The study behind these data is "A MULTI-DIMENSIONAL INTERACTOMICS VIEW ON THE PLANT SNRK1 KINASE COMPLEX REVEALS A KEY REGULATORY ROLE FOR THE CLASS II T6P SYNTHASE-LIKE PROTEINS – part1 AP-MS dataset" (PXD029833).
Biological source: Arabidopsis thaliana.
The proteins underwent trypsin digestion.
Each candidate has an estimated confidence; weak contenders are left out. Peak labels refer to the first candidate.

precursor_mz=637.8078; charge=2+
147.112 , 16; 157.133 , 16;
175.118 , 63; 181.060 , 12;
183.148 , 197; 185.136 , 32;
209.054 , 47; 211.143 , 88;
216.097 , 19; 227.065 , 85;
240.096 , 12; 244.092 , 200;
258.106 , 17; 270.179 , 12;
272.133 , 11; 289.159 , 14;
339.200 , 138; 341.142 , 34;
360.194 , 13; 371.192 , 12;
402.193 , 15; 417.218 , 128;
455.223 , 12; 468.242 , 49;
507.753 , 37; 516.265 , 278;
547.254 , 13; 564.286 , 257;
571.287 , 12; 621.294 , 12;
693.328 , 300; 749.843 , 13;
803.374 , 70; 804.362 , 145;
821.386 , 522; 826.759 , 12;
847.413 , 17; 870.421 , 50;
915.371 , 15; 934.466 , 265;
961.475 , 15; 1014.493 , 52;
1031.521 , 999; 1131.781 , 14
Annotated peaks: 175.118 [y1], 289.159 [y2], 360.194 [y3], 417.218 [y4], 564.286 [y5], 693.328 [y6], 821.386 [y7], 934.466 [y8], 1031.521 [y9], 516.265 [y9 2+], 244.092 [b2], 341.142 [b3], 272.133 [y2-NH3], 547.254 [y5-NH3], 803.374 [y7-H2O], 804.362 [y7-NH3], 402.193 [y7-H2O 2+], 1014.493 [y9-NH3], 507.753 [y9-NH3 2+], 571.287 [y10-H2O 2+], 227.065 [b2-NH3], 216.097 [a2], 183.148 [int. PL-CO], 211.143 [int. PL], 240.096 [int. QE-H2O], 258.106 [int. QE], 339.200 [int. QPL], 371.192 [int. LQE], 468.242 [int. PLQE]
Best match: DQPLQEFGANR (confidence 99%)
Precursor error: -3.2 ppm
Intensity explained: 93%
Backbone bonds with an ion: 9 of 10
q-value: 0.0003
Stretches of unproven order: D1-Q2